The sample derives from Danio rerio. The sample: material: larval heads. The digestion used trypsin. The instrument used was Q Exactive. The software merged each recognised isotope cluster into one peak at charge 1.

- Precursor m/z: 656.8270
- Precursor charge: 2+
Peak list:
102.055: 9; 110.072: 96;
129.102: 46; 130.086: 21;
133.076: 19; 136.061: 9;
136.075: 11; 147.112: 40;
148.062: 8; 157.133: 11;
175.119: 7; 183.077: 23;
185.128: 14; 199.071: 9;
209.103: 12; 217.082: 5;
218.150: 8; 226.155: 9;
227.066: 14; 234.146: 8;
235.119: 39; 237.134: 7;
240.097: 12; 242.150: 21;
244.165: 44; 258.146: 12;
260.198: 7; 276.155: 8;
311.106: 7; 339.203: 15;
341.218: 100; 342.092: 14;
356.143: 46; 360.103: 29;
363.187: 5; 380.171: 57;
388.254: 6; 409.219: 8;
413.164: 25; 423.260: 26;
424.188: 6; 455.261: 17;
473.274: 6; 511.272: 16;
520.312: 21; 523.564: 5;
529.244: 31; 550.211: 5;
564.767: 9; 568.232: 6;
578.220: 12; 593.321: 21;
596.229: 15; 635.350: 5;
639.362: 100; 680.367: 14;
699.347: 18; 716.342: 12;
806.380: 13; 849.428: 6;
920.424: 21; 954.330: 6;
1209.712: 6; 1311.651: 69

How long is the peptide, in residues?
12 amino acid residues.

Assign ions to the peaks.
147.112 y_1 +K, 276.155 y_2 +E, 363.187 y_3 +S, 806.380 y_7, 920.424 y_8 +N, 529.244 y_9++ +H, 564.767 y_10++ +A, 185.128 b_2 +AL, 849.428 b_8, 129.102 y_1-H2O, 130.086 y_1-NH3, 258.146 y_2-H2O, 157.133 a_2, 102.055 imm(E), 110.072 imm(H)

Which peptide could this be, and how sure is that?
ALAHNNVETSEK
P(correct): 99%
Close rivals: none

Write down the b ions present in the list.
b2 and b8.